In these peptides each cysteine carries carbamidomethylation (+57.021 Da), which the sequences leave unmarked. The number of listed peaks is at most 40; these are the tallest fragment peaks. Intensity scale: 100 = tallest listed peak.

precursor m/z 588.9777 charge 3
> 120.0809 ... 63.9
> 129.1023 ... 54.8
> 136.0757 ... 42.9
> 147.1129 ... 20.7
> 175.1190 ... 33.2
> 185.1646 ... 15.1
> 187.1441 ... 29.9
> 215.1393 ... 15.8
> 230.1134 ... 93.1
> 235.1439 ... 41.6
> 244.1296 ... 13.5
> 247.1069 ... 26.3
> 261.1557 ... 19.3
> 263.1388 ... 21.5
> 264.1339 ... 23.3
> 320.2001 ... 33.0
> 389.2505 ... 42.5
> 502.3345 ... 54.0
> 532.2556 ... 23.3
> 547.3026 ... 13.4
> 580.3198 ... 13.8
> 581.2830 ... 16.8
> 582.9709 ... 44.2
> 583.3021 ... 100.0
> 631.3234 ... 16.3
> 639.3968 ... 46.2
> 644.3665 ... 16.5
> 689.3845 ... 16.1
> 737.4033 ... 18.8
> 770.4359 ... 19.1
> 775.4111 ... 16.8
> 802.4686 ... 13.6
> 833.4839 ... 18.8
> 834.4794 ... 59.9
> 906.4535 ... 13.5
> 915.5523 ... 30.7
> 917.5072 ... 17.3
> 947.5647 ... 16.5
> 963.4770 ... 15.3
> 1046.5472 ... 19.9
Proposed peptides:
* QYADKLEFMHILTR (almost certain)
Chemical formula: C80H125N21O22S
Theoretical neutral mass: 1763.9029 Da
Intensity explained: 53%
Organism: Homo sapiens
Order taken from the database: Q1-Y2, A3-D4, L12-T13
Peak assignments:
- 120.0809: imm F
- 136.0757: imm Y
- 175.1190: y1
- 187.1441: int LT-CO
- 215.1393: int LT
- 244.1296: int DK
- 264.1339: a2
- 320.2001: y5++
- 389.2505: y3
- 502.3345: y4
- 580.3198: y9++
- 582.9709: precursor-H2O+++
- 583.3021: precursor-NH3+++
- 639.3968: y5
- 644.3665: y10++
- 737.4033: y12++
- 770.4359: y6
- 917.5072: y7
- 1046.5472: y8
Likely interfering peptide: VDGMDILCVR (2+), giving y4 547.3026, y6 775.4111, y7 906.4535, y8 963.4770

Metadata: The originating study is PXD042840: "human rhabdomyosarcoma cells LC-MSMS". The sample derives from Homo sapiens. Digestion protease: trypsin. Fragmentation was carried out by HCD, with Q Exactive HF as the instrument.